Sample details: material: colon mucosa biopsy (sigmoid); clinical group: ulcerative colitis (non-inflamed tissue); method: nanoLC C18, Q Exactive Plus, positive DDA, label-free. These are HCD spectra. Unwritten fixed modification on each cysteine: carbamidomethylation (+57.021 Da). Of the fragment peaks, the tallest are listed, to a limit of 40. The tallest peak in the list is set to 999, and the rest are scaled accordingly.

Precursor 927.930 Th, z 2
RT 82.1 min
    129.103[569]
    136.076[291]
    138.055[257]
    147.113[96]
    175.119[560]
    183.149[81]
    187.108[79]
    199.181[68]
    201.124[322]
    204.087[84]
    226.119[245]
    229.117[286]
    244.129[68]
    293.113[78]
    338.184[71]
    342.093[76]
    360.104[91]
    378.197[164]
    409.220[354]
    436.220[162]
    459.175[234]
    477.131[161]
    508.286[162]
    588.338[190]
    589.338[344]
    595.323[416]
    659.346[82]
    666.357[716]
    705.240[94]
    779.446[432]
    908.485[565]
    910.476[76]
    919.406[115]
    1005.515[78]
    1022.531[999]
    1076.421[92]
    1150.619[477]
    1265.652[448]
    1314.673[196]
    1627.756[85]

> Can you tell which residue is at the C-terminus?
Arginine, i.e. R.

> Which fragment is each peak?
1022.531 y9
666.357 y6
908.485 y8
175.119 y1
1150.619 y10
1265.652 y11
779.446 y7
595.323 y5
409.220 y3
201.124 a2
136.076 immonium Y
229.117 b2
459.175 b4
508.286 y4
477.131 internal-DDMD
919.406 p-NH3++
705.240 b6
1076.421 b9
360.104 internal-EDD
187.108 internal-SV
1005.515 y9-NH3
342.093 internal-EDD-H2O
338.184 y2
244.129 internal-DK

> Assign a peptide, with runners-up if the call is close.
VEDDMDKNEIASVAYR
Match confidence: 0.99

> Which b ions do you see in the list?
b2, b4, b6 and b9.

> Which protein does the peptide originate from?
Eukaryotic translation initiation factor 3 subunit D (EIF3D, O15371), residues 344 to 359.

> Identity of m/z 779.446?
What appears at m/z 779.446 is y7, namely the last 7 residues (IASVAYR), charge 1+.